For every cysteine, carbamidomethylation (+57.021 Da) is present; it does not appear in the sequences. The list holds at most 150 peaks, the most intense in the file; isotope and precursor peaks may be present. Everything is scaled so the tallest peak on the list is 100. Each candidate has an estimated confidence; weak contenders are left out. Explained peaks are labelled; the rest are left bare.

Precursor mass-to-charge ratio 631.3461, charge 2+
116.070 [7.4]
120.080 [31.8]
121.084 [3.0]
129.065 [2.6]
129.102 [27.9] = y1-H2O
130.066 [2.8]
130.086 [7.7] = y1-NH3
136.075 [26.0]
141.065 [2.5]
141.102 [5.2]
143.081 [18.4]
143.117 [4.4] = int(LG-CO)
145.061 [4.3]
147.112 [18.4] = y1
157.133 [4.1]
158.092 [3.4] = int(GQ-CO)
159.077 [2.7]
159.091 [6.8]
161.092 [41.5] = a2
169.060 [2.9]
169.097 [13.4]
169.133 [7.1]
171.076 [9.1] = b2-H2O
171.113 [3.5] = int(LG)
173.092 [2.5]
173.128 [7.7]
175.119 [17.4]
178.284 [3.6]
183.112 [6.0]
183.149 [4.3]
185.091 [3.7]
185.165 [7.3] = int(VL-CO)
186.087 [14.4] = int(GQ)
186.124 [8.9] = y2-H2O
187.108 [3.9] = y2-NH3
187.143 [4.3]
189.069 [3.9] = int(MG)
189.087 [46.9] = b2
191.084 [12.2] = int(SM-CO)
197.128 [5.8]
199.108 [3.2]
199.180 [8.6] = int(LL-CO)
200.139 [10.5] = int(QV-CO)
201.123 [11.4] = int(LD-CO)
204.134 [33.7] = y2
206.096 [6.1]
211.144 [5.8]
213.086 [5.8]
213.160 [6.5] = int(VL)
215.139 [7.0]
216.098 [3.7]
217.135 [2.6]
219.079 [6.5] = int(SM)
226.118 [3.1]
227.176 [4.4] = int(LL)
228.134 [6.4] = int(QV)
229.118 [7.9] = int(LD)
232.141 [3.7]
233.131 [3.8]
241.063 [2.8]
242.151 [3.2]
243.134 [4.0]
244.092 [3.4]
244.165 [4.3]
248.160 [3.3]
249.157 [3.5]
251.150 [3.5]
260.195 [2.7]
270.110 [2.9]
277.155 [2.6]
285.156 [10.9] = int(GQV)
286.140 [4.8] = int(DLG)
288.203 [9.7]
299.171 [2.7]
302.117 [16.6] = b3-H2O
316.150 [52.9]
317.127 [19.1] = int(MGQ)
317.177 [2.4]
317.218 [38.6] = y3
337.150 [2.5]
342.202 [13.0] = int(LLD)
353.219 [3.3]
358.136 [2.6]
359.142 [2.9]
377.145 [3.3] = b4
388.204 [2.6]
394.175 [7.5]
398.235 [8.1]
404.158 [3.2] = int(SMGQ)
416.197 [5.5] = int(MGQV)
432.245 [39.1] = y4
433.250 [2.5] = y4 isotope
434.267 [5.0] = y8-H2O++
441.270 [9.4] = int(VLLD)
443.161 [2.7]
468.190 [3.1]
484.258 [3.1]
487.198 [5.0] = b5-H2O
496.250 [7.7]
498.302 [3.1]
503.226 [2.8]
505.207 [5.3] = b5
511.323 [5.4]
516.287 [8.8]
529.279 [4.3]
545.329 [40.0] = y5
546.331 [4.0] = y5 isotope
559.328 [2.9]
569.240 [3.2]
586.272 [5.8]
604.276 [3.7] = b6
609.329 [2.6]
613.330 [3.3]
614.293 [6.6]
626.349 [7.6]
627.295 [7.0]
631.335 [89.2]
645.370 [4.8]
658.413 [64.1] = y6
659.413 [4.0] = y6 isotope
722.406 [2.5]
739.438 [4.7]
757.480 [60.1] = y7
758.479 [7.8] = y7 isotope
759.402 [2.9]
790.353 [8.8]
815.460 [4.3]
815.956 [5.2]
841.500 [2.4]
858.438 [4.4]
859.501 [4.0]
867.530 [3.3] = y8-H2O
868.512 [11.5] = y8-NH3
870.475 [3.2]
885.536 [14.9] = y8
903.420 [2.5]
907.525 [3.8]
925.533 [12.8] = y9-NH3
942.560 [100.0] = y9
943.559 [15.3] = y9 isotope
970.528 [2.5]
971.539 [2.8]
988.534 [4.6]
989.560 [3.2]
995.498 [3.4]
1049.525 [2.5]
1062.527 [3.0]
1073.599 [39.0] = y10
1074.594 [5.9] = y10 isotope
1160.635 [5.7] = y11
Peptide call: TSMGQVLLDLGK
Confidence in the match: 99%
Molecular formula: C54H96N14O18S
Theoretical neutral mass: 1260.6748 Da
Precursor mass error: +2.3 ppm
Explained intensity: 59%
Cleavages seen: 11 of 11
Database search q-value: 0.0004
Order taken from the database: none

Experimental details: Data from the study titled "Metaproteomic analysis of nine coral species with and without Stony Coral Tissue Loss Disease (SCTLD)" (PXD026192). Experimental condition: organism: Meandrina meandrites; material: coral nubbin (tissue with skeleton). Proteolytic enzyme: trypsin. Source instrument: Orbitrap Fusion Lumos.